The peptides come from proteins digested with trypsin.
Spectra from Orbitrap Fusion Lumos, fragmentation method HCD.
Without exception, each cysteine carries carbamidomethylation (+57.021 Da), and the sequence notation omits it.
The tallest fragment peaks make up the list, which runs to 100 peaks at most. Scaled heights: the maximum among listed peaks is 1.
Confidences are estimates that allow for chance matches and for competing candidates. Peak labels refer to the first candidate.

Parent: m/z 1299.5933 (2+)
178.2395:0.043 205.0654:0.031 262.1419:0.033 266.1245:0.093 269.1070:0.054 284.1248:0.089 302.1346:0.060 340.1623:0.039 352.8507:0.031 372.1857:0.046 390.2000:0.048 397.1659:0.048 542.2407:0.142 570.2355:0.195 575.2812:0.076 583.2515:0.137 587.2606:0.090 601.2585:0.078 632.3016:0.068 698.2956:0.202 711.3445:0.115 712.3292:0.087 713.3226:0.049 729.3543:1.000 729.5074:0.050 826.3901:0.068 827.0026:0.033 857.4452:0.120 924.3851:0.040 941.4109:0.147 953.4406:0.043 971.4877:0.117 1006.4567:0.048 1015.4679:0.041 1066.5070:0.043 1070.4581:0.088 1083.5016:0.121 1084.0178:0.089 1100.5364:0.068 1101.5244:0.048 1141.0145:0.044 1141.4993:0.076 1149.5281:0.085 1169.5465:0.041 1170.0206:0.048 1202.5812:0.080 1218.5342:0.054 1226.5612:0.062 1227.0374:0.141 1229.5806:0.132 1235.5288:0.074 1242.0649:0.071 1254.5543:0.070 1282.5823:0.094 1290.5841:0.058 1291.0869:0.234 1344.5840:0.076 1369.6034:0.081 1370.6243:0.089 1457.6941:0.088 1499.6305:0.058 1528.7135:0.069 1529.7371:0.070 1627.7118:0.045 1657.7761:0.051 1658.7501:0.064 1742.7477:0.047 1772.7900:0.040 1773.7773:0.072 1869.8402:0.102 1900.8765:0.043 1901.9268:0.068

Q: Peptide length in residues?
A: 23 residues.

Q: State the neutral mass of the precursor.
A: 2597.172 Da, i.e. (m/z − 1.00728) × 2.

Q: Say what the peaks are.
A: y7 (729.35); p-17^2+ (1291.09); b6 (698.30); b5 (570.24); b8 (941.41); a5 (542.24); internal PGGQQD (583.25); y11 (1229.58); y19^2+ (1083.50); y8 (857.45); y9 (971.49); y7-18 (711.34); b16 (1869.84); internal HQ (266.12); b3-18 (284.12); y13 (1457.69); b9 (1070.46); y7-17 (712.33); b12 (1369.60); y12 (1344.58); y5 (575.28); b10 (1141.50); y22^2+ (1242.06); b11 (1254.55); y14 (1528.71); y6 (632.30); b7 (826.39); y10 (1100.54); b22^2+ (1226.56); b3 (302.13); p-18^2+ (1290.58); internal MH (269.11); y15 (1657.78); internal MHQ (397.17); y3 (390.20); y18-17^2+ (1006.46); y3-18 (372.19); b14 (1627.71); y17 (1900.88); y16 (1772.79); b8-17 (924.39); internal PGGQ (340.16); y2 (262.14)

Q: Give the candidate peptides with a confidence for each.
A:
1. DSVMHQKDEALDEENKPGGQQDK: secure, 99%